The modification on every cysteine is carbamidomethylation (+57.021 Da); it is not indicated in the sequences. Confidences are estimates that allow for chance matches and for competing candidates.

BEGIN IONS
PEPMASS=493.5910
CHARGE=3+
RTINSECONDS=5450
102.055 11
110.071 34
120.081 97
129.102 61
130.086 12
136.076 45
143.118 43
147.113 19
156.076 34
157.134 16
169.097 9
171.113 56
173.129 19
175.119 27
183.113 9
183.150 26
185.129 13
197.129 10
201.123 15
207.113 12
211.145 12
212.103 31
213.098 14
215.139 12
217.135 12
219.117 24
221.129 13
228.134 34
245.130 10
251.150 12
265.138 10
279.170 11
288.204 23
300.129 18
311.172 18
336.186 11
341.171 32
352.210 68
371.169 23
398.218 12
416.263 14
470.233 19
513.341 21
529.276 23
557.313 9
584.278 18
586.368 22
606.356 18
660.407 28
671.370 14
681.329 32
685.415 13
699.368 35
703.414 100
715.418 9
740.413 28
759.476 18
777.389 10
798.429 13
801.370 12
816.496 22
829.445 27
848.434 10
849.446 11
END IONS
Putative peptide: LHFGPFVPNVASGH
Chance of being right: 99%
Could also be: none close
Share of listed intensity explained: 30%; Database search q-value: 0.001; Observed mass: 1477.751 Da
Annotated peaks: imm H = 110.071 | imm F = 120.081 | y1 = 156.076 | y2 = 213.098 | b4-H2O^2 = 219.117 | b2 = 251.150 | y3 = 300.129 | int. VPN = 311.172 | y7^2 = 341.171 | y4 = 371.169 | b3 = 398.218 | y5 = 470.233 | y6 = 584.278 | a6 = 671.370 | y7 = 681.329 | b6 = 699.368 | b7 = 798.429

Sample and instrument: The digesting enzyme was trypsin. Fragment ions were generated by HCD.